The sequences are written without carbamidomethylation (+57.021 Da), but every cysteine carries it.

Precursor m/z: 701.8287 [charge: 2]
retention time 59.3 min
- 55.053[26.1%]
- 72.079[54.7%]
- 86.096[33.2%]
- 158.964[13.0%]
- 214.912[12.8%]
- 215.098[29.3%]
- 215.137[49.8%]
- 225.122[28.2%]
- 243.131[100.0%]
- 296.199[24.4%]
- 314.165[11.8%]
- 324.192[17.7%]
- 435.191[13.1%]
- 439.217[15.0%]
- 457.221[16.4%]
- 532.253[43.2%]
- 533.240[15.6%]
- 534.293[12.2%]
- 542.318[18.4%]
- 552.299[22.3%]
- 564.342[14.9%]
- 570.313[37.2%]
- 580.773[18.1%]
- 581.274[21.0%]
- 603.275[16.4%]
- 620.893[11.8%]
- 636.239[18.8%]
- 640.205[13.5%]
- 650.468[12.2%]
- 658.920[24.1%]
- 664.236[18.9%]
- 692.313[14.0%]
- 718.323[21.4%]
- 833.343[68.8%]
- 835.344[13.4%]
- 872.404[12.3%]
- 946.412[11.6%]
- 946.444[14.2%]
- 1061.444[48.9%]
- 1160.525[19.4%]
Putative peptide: ELVDIDDAPMER
Probability: 99%
Calculated mass: 1401.6446 Da
Error: -1.2 ppm
Share of listed intensity explained: 66%
Bonds covered: 6 of 11
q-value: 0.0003
Species: Haloferax mediterranei
Observed mass: 1401.643 Da
Residues the ladder does not order: E1-L2, D7-A8, P9-R12
Ions assigned:
243.131 b2
833.343 y7
72.079 imm V
215.137 a2
1061.444 y9
532.253 y4
570.313 b5
86.096 imm L/I
225.122 b2-H2O
552.299 b5-H2O
718.323 y6
581.274 y10²⁺ 13C
1160.525 y10
542.318 a5
580.773 y10²⁺
324.192 b3-H2O
457.221 b4
439.217 b4-H2O
946.444 y8

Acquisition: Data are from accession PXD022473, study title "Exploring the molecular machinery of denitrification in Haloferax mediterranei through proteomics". In terms of species, the sample is from Haloferax mediterranei ATCC 33500. Experimental condition: strain: R-4 (ATCC 33500); material: membrane fraction (detergent micelles); genotype: wild type; treatment: anaerobic with 50 mM nitrate (denitrifying); time: 6 days anaerobic incubation; medium: 20% salt water with 0.5% yeast extract; extract: Triton X-100 solubilised membrane proteins; method: reversed-phase peptide LC, positive ESI QTOF, Auto MS/MS. Cleaved with trypsin. Fragmentation mode: CID.